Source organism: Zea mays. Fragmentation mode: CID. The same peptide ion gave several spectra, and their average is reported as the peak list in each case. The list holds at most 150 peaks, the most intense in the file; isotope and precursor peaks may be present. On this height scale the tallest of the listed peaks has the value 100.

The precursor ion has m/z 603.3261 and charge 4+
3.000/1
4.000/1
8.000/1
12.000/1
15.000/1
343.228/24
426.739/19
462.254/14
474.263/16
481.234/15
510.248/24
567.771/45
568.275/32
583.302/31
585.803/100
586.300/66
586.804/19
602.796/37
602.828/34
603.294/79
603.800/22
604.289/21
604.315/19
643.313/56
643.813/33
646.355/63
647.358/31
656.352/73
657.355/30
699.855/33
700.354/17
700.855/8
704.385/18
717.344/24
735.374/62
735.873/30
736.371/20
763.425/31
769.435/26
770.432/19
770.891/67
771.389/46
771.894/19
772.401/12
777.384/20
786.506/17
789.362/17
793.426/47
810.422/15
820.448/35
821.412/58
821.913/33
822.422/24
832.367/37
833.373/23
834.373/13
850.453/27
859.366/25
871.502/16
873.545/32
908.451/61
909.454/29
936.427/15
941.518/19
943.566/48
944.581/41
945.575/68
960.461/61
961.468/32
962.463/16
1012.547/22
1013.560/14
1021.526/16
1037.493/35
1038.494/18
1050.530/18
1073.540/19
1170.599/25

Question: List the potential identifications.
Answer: TKIPSEITAALDPIKDNEEAVR [firm]

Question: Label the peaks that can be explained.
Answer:
mz,ion
474.263,y4
717.344,y6
832.367,y7
960.461,y8
1073.540,y9
1170.599,y10
585.803,y10++
643.313,y11++
699.855,y12++
735.374,y13++
770.891,y14++
821.412,y15++
343.228,b3
656.352,b6
769.435,b7
941.518,b9
1012.547,b10
426.739,b8-H2O++
462.254,b9-H2O++
586.300,y10++ 13C
586.804,y10++ 13C2
643.813,y11++ 13C
657.355,b6 13C
700.354,y12++ 13C
700.855,y12++ 13C2
735.873,y13++ 13C
736.371,y13++ 13C2
770.432,b7 13C
771.389,y14++ 13C
771.894,y14++ 13C2
772.401,y14++ 13C3
821.913,y15++ 13C
822.422,y15++ 13C2
833.373,y7 13C
834.373,y7 13C2
961.468,y8 13C
962.463,y8 13C2
1013.560,b10 13C